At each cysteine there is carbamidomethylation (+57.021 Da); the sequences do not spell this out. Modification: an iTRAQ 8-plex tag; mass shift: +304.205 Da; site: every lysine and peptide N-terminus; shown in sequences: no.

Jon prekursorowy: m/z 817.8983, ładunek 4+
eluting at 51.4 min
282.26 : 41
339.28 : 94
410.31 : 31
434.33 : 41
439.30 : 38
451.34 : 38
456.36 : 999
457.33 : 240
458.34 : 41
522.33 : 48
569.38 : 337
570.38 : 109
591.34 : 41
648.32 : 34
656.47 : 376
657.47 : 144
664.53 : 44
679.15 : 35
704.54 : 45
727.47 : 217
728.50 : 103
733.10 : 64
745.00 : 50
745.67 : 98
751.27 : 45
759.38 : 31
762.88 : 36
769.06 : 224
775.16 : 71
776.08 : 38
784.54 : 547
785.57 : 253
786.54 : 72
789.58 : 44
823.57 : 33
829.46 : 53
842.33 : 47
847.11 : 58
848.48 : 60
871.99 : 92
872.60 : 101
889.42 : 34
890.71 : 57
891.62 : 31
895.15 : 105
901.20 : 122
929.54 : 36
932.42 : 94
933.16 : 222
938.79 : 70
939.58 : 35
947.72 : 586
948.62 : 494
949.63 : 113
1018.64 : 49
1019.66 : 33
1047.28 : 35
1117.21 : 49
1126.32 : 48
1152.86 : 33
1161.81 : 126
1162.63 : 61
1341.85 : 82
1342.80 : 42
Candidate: ETEAHVCFEGLDSDPTGTAYGASIPLAR (prob. 99%)
Molecular formula: C134[13C]7H218N37[15N]O49S
Precursor error: -0.6 ppm
Explained intensity: 61%
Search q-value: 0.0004
Neutral mass: 3267.564 Da
Explained peaks: 456.36 (y4), 569.38 (y5), 656.47 (y6), 727.47 (y7), 784.54 (y8), 947.72 (y9), 1018.64 (y10), 745.67 (y15^2+), 434.33 (b1), 664.53 (b3), 872.60 (b5), 704.54 (b9^2+), 733.10 (b10^2+), 1047.28 (b16^2+), 1161.81 (b19^2+), 439.30 (y4-NH3), 929.54 (y9-H2O), 1341.85 (b23-H2O^2+), 457.33 (y4 isotope), 570.38 (y5 isotope), 657.47 (y6 isotope), 728.50 (y7 isotope), 785.57 (y8 isotope), 1019.66 (y10 isotope)

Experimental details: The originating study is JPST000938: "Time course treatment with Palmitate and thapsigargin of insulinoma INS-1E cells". The sample was sourced from Rattus rattus. Sample conditions: material: INS-1E insulinoma cells; strain: INS-1E. The protease used was trypsin. Instrument used: LTQ Orbitrap Velos. Fragmentation used: CID. MS2 resolution: low (0.5 m/z tolerance).